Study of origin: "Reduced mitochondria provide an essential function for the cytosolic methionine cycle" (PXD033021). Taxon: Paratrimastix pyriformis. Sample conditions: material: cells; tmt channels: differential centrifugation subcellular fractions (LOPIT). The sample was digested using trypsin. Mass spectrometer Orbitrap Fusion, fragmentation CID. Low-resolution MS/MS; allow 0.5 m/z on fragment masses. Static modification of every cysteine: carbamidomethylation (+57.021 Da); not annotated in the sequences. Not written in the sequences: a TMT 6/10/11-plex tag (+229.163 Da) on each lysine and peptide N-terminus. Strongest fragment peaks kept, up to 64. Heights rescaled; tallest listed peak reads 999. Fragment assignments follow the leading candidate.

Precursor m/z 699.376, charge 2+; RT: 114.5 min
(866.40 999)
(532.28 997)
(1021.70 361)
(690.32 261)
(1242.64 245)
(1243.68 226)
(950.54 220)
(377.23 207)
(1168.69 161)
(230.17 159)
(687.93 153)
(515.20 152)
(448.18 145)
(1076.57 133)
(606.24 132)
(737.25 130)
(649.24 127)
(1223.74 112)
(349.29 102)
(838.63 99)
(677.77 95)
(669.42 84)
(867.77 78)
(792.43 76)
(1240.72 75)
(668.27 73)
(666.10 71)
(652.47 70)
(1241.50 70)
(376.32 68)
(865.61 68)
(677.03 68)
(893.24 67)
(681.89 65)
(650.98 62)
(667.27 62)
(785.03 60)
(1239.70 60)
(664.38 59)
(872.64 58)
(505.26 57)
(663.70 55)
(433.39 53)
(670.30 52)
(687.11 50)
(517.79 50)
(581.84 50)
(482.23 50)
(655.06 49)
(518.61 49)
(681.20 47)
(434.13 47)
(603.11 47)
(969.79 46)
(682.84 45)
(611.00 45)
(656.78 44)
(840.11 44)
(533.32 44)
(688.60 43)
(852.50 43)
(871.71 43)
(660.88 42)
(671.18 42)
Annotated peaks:
- 532.28: y4
- 792.43: y6
- 950.54: y8
- 1021.70: y9
- 377.23: b1
- 448.18: b2
- 505.26: b3
- 606.24: b4
- 737.25: b5
- 866.40: b6
- 1076.57: b8
- 1223.74: b9
- 515.20: y4-NH3
- 349.29: a1
- 690.32: parent-H2O 2+
- 533.32: y4 isotope
Suggested sequence: FAGTMEPLFR (firm)
Modified residues: only the fixed ones | Theoretical neutral mass: 1396.7376 Da | Bond coverage: 8 of 9 | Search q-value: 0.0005 | Protein match: Ribosome assembly factor mrt4 (PAPYR_3132, A0ABQ8UUV4) | Taxon: Paratrimastix pyriformis | Precursor neutral mass: 1396.737 Da